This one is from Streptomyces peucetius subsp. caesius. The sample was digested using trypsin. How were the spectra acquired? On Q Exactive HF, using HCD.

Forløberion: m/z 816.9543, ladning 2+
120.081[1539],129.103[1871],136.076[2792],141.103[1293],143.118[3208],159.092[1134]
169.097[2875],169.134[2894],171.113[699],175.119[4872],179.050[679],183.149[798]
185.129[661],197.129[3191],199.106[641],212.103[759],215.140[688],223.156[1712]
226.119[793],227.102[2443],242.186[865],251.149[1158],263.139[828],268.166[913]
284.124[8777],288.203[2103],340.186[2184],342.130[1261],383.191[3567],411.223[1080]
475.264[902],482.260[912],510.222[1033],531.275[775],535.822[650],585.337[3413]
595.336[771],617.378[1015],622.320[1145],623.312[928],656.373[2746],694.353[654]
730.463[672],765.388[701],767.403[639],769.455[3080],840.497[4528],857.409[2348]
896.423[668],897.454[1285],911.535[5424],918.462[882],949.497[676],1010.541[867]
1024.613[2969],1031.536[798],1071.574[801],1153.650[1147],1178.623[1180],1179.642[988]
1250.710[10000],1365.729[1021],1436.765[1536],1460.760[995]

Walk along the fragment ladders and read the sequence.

At charge 2+, a precursor m/z of 816.9543 gives a neutral mass of 1631.894 Da.

y ions in order from the C-terminus, measured from water plus a proton (19.018):
y1 175.119: +156.101 = R
y2 288.203: +113.084 = L/I
y(n) 585.337: +297.134 = a gap that this step does not resolve
y(n) 656.373: +71.036 = A
y(n) 769.455: +113.082 = L/I
y(n) 840.497: +71.042 = A
y(n) 911.535: +71.038 = A
y(n) 1024.613: +113.078 = L/I
y(n) 1153.650: +129.037 = E
y(n) 1250.710: +97.060 = P
y(n) 1365.729: +115.019 = D
y(n) 1436.765: +71.036 = A
Difference between MH+ and the last y ion: 196.14 = a gap that may be P + V (this step gives no order)

We read the b series from the N-terminus, starting from a proton (1.007):
b2 197.129: +196.122 = a gap that may be P + V (this step gives no order)
b3 268.166: +71.037 = A
b4 383.191: +115.025 = D

Reading, N- to C-terminus: [196.122]ADPELAALA[297.134]LR (unresolved stretches are given as masses). I and L are not distinguished.

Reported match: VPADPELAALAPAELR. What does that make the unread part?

196.122 Da is VP, whose residues add up to 196.121.
297.134 Da is PAE, whose residues add up to 297.132.
The peptide's calculated mass is 1631.888 Da.

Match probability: 0.99
Labelled peaks: 175.119 y1 | 288.203 y2 | 585.337 y5 | 656.373 y6 | 769.455 y7 | 840.497 y8 | 911.535 y9 | 1024.613 y10 | 1153.650 y11 | 1250.710 y12 | 1365.729 y13 | 1436.765 y14 | 197.129 b2 | 268.166 b3 | 383.191 b4 | 169.134 a2 | 141.103 int. PA-CO | 169.097 int. PA | 185.129 int. LA | 199.106 int. PE-CO | 227.102 int. PE | 284.124 int. PAD | 340.186 int. PEL | 342.130 int. DPE | 411.223 int. PELA | 482.260 int. PELAA | 510.222 int. PADPE